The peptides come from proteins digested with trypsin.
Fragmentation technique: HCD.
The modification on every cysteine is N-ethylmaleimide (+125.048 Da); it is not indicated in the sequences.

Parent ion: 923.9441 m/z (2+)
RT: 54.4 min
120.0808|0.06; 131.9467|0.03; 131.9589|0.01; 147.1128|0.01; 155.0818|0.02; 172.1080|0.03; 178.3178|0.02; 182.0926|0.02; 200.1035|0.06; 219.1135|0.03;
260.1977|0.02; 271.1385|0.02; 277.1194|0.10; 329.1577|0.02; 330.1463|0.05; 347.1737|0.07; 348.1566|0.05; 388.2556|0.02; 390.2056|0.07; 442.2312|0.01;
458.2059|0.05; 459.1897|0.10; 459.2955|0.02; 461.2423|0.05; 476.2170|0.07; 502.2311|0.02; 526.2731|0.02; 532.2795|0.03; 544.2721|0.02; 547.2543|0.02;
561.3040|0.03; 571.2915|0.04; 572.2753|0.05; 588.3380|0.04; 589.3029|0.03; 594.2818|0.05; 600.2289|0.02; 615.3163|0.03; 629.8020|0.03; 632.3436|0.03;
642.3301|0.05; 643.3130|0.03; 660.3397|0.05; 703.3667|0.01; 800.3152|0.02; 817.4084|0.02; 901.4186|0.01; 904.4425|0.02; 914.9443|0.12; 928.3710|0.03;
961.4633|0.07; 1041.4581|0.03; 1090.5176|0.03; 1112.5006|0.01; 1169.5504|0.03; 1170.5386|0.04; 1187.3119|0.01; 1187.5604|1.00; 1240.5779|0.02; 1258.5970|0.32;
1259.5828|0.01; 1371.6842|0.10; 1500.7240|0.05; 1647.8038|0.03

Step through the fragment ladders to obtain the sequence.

Converting the precursor at m/z 923.9441 (2+) to neutral mass gives 1845.874 Da.

y-ion ladder, read starting at the C-terminus, from H2O plus a proton (19.018):
y1 147.1128: +128.0950 = K
y2 260.1977: +113.0849 = L/I
y3 388.2556: +128.0579 = Q
y4 459.2955: +71.0399 = A
y5 588.3380: +129.0425 = E
y6 703.3667: +115.0287 = D
y7 817.4084: +114.0417 = N
y8 904.4425: +87.0341 = S
y9 961.4633: +57.0208 = G
y11 1187.5604: +226.0971 = a gap (could be E + P, in either order)
y12 1258.5970: +71.0366 = A
y13 1371.6842: +113.0872 = L/I
y14 1500.7240: +129.0398 = E
y15 1647.8038: +147.0798 = F
Interval from the last y ion to the full peptide (MH+): 199.08 = a gap (could be A + Q, in either order)

We read the b series from the N-terminus, starting from a proton (1.007):
b2 200.1035: +199.0962 = a gap (could be A + Q, in either order)
b3 347.1737: +147.0702 = F
b4 476.2170: +129.0433 = E
b5 589.3029: +113.0859 = L/I
b6 660.3397: +71.0368 = A

That gives [199.0962]FELA[226.0971]GSNDEAQLK; these steps do not settle the rest. Each L may be isoleucine.

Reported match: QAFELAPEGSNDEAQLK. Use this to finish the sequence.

199.0962 Da is QA, whose residues add up to 199.096.
226.0971 Da is PE, whose residues add up to 226.095.
The peptide's calculated mass is 1845.874 Da.

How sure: confident, 99%
Peak annotations: 120.08 = imm. F, 147.11 = y1, 172.11 = a2, 182.09 = b2-H2O, 200.10 = b2, 219.11 = int(AF), 260.20 = y2, 277.12 = int(FE), 330.15 = b3-NH3, 347.17 = b3, 348.16 = int(AFE), 388.26 = y3, 390.21 = int(FEL), 442.23 = int(EAQL), 458.21 = b4-H2O, 459.19 = b4-NH3, 459.30 = y4, 461.24 = int(AFEL), 476.22 = b4, 561.30 = a5, 571.29 = b5-H2O, 572.28 = b5-NH3, 588.34 = y5, 589.30 = b5, 594.28 = y11++, 600.23 = int(PEGSND), 629.80 = y12++, 632.34 = a6, 642.33 = b6-H2O, 643.31 = b6-NH3, 660.34 = b6, 703.37 = y6, 817.41 = y7, 904.44 = y8, 914.94 = parent-H2O++, 961.46 = y9, 1169.55 = y11-H2O, 1170.54 = y11-NH3, 1187.56 = y11, 1240.58 = y12-H2O, 1258.60 = y12, 1371.68 = y13, 1500.72 = y14, 1647.80 = y15